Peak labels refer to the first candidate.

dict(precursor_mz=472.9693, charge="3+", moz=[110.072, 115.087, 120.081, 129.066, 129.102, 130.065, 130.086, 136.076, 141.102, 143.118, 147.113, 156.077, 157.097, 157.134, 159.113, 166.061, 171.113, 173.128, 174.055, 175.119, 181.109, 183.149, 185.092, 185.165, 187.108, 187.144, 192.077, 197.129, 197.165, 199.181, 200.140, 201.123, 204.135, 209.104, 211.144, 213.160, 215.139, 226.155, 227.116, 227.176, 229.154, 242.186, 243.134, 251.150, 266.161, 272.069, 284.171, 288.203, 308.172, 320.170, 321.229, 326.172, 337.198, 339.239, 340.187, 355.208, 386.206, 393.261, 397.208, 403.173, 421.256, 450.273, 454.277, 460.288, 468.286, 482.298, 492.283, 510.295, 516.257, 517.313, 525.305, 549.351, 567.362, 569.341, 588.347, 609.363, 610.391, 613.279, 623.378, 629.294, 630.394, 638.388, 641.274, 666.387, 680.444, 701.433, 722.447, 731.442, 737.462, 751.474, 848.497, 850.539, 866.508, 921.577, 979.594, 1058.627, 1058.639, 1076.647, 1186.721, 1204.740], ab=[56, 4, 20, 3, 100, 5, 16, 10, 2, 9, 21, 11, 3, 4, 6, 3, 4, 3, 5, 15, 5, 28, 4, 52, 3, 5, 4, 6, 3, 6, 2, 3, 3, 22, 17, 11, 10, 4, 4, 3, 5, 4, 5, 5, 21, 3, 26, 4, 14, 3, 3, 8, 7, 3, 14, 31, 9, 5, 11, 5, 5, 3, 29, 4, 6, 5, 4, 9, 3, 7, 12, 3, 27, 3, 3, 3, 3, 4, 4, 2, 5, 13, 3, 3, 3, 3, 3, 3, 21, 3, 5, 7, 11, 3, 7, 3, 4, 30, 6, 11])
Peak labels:
147.11: y1 +K
284.17: y2 +H
355.21: y3 +A
454.28: y4 +V
567.36: y5 +L
866.51: y8 +EGL
979.59: y9 +L
1076.65: y10 +P
1204.74: y11 +K
213.16: b2 +VI
737.46: b7
850.54: b8 +L
129.10: y1-H2O
130.09: y1-NH3
266.16: y2-H2O
337.20: y3-H2O
848.50: y8-H2O
1058.64: y10-H2O
1186.72: y11-H2O
211.14: b4-NH3²⁺
185.17: a2
143.12: internal-GL-CO
171.11: internal-GL
181.11: internal-AH-CO
199.18: internal-LL-CO
209.10: internal-AH
215.14: internal-LE-CO
226.16: internal-KP
227.18: internal-LL
242.19: internal-IK
243.13: internal-LE
308.17: internal-VAH
339.24: internal-IKP
340.19: internal-PLE
397.21: internal-PLEG
421.26: internal-LVAH
510.30: internal-PLEGL
623.38: internal-PLEGLL
110.07: Imm-H
Best hit: VIKPLEGLLVAHK
Assignment confidence: very high
Modified residues: none
Theoretical neutral mass: 1415.8864 Da
Error: -0.2 ppm
Explained intensity: 67%
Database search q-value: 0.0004
Precursor neutral mass: 1415.886 Da

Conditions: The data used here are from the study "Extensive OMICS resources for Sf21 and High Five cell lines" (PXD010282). Species listed for the study: Spodoptera frugiperda and Trichoplusia ni. The sample: strain: Sf21; material: cells; extract: tryptic peptides, high pH reversed-phase prefractionated; method: MaxQuant Andromeda peak list, HCD FTMS. The peptides come from proteins digested with trypsin. Fragment peaks have been charge-reduced to 1+ wherever their charge could be determined.